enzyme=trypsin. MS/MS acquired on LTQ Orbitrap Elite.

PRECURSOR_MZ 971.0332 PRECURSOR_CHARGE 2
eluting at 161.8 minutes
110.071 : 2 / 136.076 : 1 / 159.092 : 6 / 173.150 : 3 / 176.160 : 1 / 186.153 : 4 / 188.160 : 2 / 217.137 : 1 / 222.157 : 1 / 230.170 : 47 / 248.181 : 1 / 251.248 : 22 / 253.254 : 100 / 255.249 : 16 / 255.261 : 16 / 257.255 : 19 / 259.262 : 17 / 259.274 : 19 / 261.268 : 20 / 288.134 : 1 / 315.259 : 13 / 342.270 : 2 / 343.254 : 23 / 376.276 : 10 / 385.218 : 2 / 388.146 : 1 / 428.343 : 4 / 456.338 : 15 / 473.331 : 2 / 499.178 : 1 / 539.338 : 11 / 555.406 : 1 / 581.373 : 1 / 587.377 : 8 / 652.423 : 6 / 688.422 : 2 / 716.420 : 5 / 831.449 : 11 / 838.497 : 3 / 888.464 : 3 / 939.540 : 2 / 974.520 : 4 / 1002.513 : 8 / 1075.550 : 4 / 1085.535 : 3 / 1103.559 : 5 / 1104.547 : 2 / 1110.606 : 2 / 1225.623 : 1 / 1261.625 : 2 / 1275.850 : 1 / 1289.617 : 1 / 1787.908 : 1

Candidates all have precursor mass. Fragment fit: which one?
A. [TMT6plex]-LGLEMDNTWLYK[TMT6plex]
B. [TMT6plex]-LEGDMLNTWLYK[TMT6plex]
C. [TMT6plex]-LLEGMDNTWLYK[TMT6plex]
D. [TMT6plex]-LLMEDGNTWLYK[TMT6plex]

Option D: [TMT6plex]-LLMEDGNTWLYK[TMT6plex]. Matched fragment ions of the b and y series: 10 for A, 10 for B, 11 for C and 16 for D.

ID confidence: confident, 99%
What each peak is:
imm. Y 136.076
imm. W 159.092
whole tag 230.170
a1 315.259
b1 343.254
y1 376.276
internal DGNT 388.146
a2 428.343
b2 456.338
y2 539.338
b3 587.377
y3 652.423
a4 688.422
b4 716.420
b5 831.449
y4 838.497
b6 888.464
y5 939.540
a7 974.520
b7 1002.513
b8-H2O 1085.535
b8 1103.559
y7 1110.606
y8 1225.623
b9 1289.617